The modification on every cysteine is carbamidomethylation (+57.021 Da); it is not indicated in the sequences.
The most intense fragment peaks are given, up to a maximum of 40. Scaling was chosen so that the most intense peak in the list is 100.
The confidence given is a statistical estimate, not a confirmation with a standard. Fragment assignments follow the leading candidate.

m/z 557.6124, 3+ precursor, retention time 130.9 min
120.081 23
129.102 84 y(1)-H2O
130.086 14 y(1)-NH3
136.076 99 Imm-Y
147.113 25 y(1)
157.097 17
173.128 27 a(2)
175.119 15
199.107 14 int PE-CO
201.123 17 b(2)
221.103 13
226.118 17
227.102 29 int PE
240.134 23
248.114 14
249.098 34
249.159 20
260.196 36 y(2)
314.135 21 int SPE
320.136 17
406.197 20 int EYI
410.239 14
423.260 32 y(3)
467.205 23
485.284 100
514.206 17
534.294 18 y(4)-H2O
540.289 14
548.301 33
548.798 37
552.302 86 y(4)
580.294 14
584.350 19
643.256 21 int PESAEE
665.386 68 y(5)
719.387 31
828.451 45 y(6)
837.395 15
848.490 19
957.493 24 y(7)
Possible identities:
#1 LSPESAEEYIEYLK [0.99]
Elemental formula: C76H115N15O27
Theoretical neutral mass: 1669.8087 Da
Intensity explained: 56%
Bond coverage: 8 of 13
Protein match: Pre-mRNA-splicing factor SYF1 (XAB2, Q9HCS7)
Protein positions: 175-188
Taxon: Homo sapiens
Order not shown by the fragments: L1-S2, P3-E7

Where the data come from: Sample source (organism): Homo sapiens. Experimental condition: strain: HEK293T; material: cells. The sample was digested using trypsin. Peptides were fragmented with HCD.